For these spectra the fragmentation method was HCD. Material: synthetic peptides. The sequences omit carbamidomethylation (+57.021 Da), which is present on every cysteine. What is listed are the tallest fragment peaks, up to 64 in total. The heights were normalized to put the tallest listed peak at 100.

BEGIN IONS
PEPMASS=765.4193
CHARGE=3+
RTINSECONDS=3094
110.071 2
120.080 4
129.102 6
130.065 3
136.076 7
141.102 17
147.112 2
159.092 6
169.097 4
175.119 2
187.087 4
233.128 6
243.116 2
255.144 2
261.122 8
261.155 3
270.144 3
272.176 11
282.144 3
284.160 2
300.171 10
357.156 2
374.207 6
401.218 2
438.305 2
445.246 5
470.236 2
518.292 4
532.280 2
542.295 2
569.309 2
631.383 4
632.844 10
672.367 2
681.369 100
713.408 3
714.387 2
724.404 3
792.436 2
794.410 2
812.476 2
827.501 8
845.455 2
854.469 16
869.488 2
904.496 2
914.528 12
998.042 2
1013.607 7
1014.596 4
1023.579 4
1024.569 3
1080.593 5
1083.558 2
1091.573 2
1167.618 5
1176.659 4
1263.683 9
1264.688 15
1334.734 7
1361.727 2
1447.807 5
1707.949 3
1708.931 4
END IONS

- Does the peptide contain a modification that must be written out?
  No.

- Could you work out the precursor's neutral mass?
  The value is 2293.236 Da, the product of (m/z − 1.00728) and 3.

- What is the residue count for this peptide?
  20 residues long.

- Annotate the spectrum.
  y1+ +K at 147.112, y2+ +N at 261.155, y4+ +KE at 518.292, y5+ +L at 631.383, y7+ +PV at 827.501, y8+ +S at 914.528, y9+ +V at 1013.607, y10+ +Y at 1176.659, y11+ +S at 1263.683, y12+ +A at 1334.734, y13+ +L at 1447.807, y13++ at 724.404, y15+ +PY at 1707.949, y15++ at 854.469, y18++ +TSV at 998.042, b2+ +IW at 300.171, b3+ +T at 401.218, y1-H2O+ at 129.102, y3-NH3++ at 187.087, y6-NH3+ at 713.408, y15-H2O++ at 845.455, b4-H2O+ at 470.236, b5-H2O+ at 569.309, a2+ at 272.176, int(SVP) at 284.160, int(PYL) at 374.207, int(PVLK) at 438.305, int(PYLA) at 445.246, int(PYLAS) at 532.280, Y immonium at 136.076, W immonium at 159.092

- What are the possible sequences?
  IWTSVPYLASYVSPVLKENK
Match confidence: confident

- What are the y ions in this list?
  y1, y2, y4, y5, y7, y8, y9, y10, y11, y12, y13, y15 and y18.

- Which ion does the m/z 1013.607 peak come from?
  The signal at m/z 1013.607 is annotated y9+: the last 9 residues (VSPVLKENK), charge 1+.

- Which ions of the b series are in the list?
  b2 and b3.

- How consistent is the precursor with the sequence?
  The theoretical m/z is 765.4192, which gives an error of +0.1 ppm.